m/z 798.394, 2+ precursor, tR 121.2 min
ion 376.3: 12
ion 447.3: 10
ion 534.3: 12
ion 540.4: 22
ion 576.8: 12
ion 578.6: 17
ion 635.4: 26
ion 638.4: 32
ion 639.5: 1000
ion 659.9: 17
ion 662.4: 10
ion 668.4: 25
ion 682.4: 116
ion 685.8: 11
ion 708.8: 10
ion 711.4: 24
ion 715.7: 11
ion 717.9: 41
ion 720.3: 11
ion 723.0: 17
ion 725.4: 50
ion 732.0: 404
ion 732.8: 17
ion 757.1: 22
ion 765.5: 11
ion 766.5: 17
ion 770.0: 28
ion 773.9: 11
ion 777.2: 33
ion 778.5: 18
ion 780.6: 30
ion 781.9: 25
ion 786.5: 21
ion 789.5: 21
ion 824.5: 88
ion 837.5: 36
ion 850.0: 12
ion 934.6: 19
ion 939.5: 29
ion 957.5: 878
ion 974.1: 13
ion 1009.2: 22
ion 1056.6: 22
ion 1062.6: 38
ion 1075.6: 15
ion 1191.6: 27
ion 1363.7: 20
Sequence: [TMT6plex]-FYVPPTQEDGVD
Confidence in the match: 99%
Calculated mass: 1594.7718 Da | Bond coverage: 6 of 11 | Species: Homo sapiens | Observed mass: 1594.773 Da | Peptide ends: one end was not made by the enzyme
Annotation: {"534.3": "y5", "540.4": "b2", "639.5": "b3", "682.4": "b10 2+", "789.5": "precursor-H2O 2+", "934.6": "b6", "939.5": "y9-H2O", "957.5": "y9", "1056.6": "y10", "1062.6": "b7", "1191.6": "b8", "1363.7": "b10"}

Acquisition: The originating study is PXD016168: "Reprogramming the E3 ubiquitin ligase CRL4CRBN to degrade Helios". Taxonomy: Homo sapiens. Sample details: run type: fraction series; strain: Jurkat; material: cells; health: T-cell acute lymphoblastic leukemia cell line; time: 4 hours; tmt channels: vehicle (DMSO) x3, ALV1 1 µM, ALV2 1 µM; fraction: 11. Proteolytic enzyme: trypsin. Instrument: Orbitrap Fusion Lumos, CID. Fragment masses are of low resolution, good to about 0.5 m/z.